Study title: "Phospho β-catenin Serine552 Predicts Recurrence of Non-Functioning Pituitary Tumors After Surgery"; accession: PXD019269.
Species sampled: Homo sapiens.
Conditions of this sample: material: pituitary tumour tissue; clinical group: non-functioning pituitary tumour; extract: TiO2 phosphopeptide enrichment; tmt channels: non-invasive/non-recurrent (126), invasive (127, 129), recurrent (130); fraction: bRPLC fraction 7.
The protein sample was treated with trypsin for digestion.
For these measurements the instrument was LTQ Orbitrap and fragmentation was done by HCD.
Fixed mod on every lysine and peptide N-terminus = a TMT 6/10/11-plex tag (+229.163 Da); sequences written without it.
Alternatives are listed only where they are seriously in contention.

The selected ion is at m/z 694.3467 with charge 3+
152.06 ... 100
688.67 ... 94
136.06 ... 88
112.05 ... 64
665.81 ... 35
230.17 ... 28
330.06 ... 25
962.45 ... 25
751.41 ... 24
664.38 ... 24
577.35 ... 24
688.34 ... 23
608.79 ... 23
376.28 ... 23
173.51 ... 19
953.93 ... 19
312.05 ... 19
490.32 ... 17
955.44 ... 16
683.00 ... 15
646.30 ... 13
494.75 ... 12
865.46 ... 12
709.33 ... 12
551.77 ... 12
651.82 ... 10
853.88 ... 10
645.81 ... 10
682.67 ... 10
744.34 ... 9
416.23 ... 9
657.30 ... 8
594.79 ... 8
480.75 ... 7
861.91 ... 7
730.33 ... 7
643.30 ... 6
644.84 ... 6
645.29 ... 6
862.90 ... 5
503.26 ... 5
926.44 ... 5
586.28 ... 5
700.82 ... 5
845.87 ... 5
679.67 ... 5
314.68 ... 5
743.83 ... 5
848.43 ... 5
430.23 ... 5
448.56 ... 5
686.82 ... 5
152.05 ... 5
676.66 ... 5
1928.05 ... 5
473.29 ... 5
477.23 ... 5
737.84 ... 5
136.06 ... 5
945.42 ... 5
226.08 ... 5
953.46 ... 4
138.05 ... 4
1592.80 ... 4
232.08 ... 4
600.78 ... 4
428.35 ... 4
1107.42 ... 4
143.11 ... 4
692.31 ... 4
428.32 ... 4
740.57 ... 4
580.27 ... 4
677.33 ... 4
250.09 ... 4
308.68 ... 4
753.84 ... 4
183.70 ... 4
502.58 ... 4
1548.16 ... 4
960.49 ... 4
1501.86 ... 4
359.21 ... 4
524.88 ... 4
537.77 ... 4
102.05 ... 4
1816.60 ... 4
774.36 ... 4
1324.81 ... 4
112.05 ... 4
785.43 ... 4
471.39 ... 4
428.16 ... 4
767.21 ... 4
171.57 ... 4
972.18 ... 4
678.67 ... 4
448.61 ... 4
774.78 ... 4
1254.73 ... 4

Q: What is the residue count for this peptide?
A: 14 residues in total.

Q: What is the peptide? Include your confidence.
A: ERENTENNNSSSNK, almost certain, 99%

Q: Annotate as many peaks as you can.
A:
102.05 → Imm-E
230.17 → intact tag
359.21 → b1
376.28 → y1
430.23 → b5 2+
473.29 → y2-NH3
490.32 → y2
494.75 → b6 2+
551.77 → b7 2+
577.35 → y3
608.79 → b8 2+
657.30 → b9-NH3 2+
664.38 → y4
665.81 → b9 2+
688.34 → prec-H2O 3+
688.67 → prec-NH3 3+
700.82 → b10-NH3 2+
709.33 → b10 2+
743.83 → b11-H2O 2+
751.41 → y5
848.43 → y6-NH3
861.91 → y13 2+
865.46 → y6